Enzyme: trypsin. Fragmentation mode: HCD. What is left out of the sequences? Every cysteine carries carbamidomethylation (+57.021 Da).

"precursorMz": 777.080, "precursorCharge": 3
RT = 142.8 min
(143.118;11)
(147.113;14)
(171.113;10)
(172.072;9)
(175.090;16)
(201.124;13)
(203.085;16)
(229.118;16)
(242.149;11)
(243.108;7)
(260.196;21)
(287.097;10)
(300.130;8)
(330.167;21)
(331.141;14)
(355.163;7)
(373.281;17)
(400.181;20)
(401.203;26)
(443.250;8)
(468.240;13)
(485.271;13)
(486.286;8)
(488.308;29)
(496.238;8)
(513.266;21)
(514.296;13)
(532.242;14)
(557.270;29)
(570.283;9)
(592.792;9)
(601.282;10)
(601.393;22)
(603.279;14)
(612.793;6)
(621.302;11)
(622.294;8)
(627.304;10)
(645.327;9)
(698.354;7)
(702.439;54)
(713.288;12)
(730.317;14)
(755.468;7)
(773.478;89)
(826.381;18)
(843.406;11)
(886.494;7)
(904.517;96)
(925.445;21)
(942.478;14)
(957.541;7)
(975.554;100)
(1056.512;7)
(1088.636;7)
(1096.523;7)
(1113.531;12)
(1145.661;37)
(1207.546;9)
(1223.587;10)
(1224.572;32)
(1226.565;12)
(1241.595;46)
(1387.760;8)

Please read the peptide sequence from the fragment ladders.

A neutral mass of 2328.218 Da follows from the precursor at m/z 777.080 with charge 3+.

y-ion ladder, read starting at the C-terminus, from H2O plus a proton (19.018):
y1 147.113: +128.095 = K
y2 260.196: +113.083 = L/I
y3 373.281: +113.085 = L/I
y4 488.308: +115.027 = D
y5 601.393: +113.085 = L/I
y6 702.439: +101.046 = T
y7 773.478: +71.039 = A
y8 904.517: +131.039 = M
y9 975.554: +71.037 = A
y10 1088.636: +113.082 = L/I
y11 1145.661: +57.025 = G
y ion 1387.760: +242.099 = a gap consistent with N + Q
Step from the final y ion to the whole peptide (MH+): 941.47 = a gap of unknown composition

In the b series, reading runs from the N-terminus and begins at a proton (1.007):
b2 229.118: +228.111 = a gap consistent with D + L/I, or E + V, or M + P
b4 400.181: +171.063 = a gap consistent with G + N
b5 513.266: +113.085 = L/I
b6 570.283: +57.017 = G
b7 730.317: +160.034 = C(+57.02)
b8 843.406: +113.089 = L/I
b9 942.478: +99.072 = V
b10 1056.512: +114.034 = N
b11 1113.531: +57.019 = G
b ion 1241.595: +128.064 = a gap consistent with Q, or A + G

Between the cleavages of b 1113.531 and y 1145.661, by the precursor mass: 71.04 = A

These steps get as far as [228.111][171.063]LGCLVNGAGLAMATLDLLK, leaving the gaps open. Leu and Ile weigh the same, so both are written L.

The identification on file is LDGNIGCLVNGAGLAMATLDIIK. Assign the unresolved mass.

228.111 Da is LD, whose residues add up to 228.111.
171.063 Da is GN, whose residues add up to 171.064.
The whole peptide comes to 2328.218 Da, against 2328.218 measured.

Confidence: 99%
Peak identities: y9 975.55; y8 904.52; y7 773.48; y6 702.44; b13 1241.60; y11 1145.66; b13-NH3 1224.57; y4 488.31; int ATLD 401.20; y5 601.39; b9-NH3 925.45; b5 513.27; y2 260.20; int TLD 330.17; b4 400.18; b8-NH3 826.38; y3 373.28; b2 229.12; int AM 203.09; int AM-CO 175.09; b7 730.32; b9 942.48; int IGC 331.14; y1 147.11; a5 485.27; a2 201.12; b11 1113.53; b7-NH3 713.29; int AGL 242.15; b8 843.41; int IG-CO 143.12; b13-H2O 1223.59; int DGN 287.10; int IG 171.11; int GN 172.07; b6 570.28; y14 1387.76; b5-NH3 496.24; int TLDI 443.25; int NGAG 300.13; y10 1088.64; b10 1056.51; int NGA 243.11; y9-H2O 957.54; y7-H2O 755.47